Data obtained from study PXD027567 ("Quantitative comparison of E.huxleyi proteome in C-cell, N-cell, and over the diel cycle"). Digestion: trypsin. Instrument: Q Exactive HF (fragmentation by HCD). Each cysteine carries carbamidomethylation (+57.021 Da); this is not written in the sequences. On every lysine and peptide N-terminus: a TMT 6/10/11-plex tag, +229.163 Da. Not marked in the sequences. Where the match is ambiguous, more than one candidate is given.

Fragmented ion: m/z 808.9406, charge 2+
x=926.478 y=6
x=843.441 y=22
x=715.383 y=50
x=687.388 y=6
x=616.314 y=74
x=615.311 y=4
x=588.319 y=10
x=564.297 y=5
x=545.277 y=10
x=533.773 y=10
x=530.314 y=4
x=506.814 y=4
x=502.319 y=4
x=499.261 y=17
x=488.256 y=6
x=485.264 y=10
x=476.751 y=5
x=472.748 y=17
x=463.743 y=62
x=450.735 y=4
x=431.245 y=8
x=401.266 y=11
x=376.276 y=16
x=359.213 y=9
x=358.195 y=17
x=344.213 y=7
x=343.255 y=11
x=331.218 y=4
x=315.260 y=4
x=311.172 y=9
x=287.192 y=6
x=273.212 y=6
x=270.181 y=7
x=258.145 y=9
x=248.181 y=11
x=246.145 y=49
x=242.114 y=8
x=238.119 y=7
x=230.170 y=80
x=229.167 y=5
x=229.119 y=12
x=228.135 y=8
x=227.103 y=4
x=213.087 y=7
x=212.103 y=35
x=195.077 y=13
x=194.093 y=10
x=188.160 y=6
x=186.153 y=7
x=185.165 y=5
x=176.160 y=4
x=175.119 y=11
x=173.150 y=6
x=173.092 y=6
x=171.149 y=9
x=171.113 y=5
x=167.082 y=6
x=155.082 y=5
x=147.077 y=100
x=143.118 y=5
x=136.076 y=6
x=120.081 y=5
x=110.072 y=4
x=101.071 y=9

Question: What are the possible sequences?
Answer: {"EEGAVQTASGLVVQ": 0.99}

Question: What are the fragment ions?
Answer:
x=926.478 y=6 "b7-H2O"
x=843.441 y=22 "b6"
x=715.383 y=50 "b5"
x=687.388 y=6 "a5"
x=616.314 y=74 "b4"
x=615.311 y=4 "unknown"
x=588.319 y=10 "a4"
x=564.297 y=5 "unknown"
x=545.277 y=10 "b3"
x=533.773 y=10 "unknown"
x=530.314 y=4 "unknown"
x=506.814 y=4 "unknown"
x=502.319 y=4 "unknown"
x=499.261 y=17 "unknown"
x=488.256 y=6 "b2"
x=485.264 y=10 "unknown"
x=476.751 y=5 "unknown"
x=472.748 y=17 "unknown"
x=463.743 y=62 "unknown"
x=450.735 y=4 "unknown"
x=431.245 y=8 "unknown"
x=401.266 y=11 "unknown"
x=376.276 y=16 "unknown"
x=359.213 y=9 "b1"
x=358.195 y=17 "unknown"
x=344.213 y=7 "unknown"
x=343.255 y=11 "unknown"
x=331.218 y=4 "a1"
x=315.260 y=4 "unknown"
x=311.172 y=9 "unknown"
x=287.192 y=6 "unknown"
x=273.212 y=6 "unknown"
x=270.181 y=7 "internal-GLV"
x=258.145 y=9 "internal-SGL"
x=248.181 y=11 "unknown"
x=246.145 y=49 "y2"
x=242.114 y=8 "unknown"
x=238.119 y=7 "unknown"
x=230.170 y=80 "cleaved tag"
x=229.167 y=5 "unknown"
x=229.119 y=12 "y2-NH3"
x=228.135 y=8 "y2-H2O"
x=227.103 y=4 "unknown"
x=213.087 y=7 "unknown"
x=212.103 y=35 "unknown"
x=195.077 y=13 "unknown"
x=194.093 y=10 "unknown"
x=188.160 y=6 "unknown"
x=186.153 y=7 "unknown"
x=185.165 y=5 "unknown"
x=176.160 y=4 "unknown"
x=175.119 y=11 "unknown"
x=173.150 y=6 "unknown"
x=173.092 y=6 "unknown"
x=171.149 y=9 "unknown"
x=171.113 y=5 "unknown"
x=167.082 y=6 "unknown"
x=155.082 y=5 "unknown"
x=147.077 y=100 "y1"
x=143.118 y=5 "unknown"
x=136.076 y=6 "unknown"
x=120.081 y=5 "unknown"
x=110.072 y=4 "unknown"
x=101.071 y=9 "imm Q"